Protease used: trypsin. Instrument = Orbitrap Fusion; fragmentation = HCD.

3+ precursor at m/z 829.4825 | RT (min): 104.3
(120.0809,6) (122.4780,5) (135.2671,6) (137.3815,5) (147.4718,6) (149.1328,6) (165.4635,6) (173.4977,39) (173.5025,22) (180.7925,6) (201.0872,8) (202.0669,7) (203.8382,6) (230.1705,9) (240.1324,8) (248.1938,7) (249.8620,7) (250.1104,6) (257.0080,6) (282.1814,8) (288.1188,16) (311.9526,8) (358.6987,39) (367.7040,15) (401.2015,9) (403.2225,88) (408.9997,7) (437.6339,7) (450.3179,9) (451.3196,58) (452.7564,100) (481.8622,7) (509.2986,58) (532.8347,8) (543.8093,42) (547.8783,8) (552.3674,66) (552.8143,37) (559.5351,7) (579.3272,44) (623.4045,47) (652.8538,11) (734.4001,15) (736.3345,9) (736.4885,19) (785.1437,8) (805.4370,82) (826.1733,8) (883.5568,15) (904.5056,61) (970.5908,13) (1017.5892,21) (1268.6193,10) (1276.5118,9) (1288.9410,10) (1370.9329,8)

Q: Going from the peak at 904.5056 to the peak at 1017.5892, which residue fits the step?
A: The interval measures 113.0836 and matches leucine or isoleucine (L/I), residue mass 113.0841.

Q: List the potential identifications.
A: [TMTpro]-DGVSAAVISAELVSFLATK[TMTpro], probability 0.99

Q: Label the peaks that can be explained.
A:
451.3196  y1
552.3674  y2
623.4045  y3
736.4885  y4
883.5568  y5
970.5908  y6
734.4001  b5
805.4370  b6
904.5056  b7
1017.5892  b8
288.1188  int(SAE)
401.2015  int(ISAE)
120.0809  F immonium

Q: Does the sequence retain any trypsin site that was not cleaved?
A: Missed cleavages: none.

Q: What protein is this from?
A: Phosphoglucomutase 2 (Pgm2, F7FLB2), residues 470 to 488.

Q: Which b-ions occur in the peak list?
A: b5, b6, b7 and b8.

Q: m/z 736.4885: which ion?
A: m/z 736.4885 is assigned as y4, that is, the last 4 residues (LATK), charge 1+.